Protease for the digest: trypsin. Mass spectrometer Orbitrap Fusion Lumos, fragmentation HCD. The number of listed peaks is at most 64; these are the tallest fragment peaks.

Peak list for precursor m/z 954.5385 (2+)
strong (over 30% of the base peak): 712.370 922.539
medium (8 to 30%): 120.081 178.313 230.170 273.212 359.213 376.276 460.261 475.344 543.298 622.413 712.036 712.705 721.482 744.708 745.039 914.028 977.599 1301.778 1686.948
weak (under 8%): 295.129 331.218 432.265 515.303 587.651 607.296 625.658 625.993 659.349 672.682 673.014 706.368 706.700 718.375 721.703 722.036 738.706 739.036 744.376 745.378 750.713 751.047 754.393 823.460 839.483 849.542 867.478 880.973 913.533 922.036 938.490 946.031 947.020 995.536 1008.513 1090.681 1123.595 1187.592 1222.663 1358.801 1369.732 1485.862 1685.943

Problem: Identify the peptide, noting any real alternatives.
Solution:
  (+229.16)-ETM(+15.99)PNIQQVFVK(+229.16) - 0.99

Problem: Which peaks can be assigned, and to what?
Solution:
120.081: F immonium
230.170: whole tag
331.218: a1
359.213: b1
376.276: y1
432.265: a2
460.261: b2
475.344: y2
543.298: b3-CH4SO
607.296: b3
622.413: y3
721.482: y4
754.393: b5-CH4SO
849.542: y5
867.478: b6-CH4SO
922.539: p-CH4SO++
946.031: p-NH3++
977.599: y6
995.536: b7-CH4SO
1090.681: y7
1123.595: b8-CH4SO
1187.592: b8
1222.663: b9-CH4SO
1301.778: y9
1369.732: b10-CH4SO
1485.862: y11-CH4SO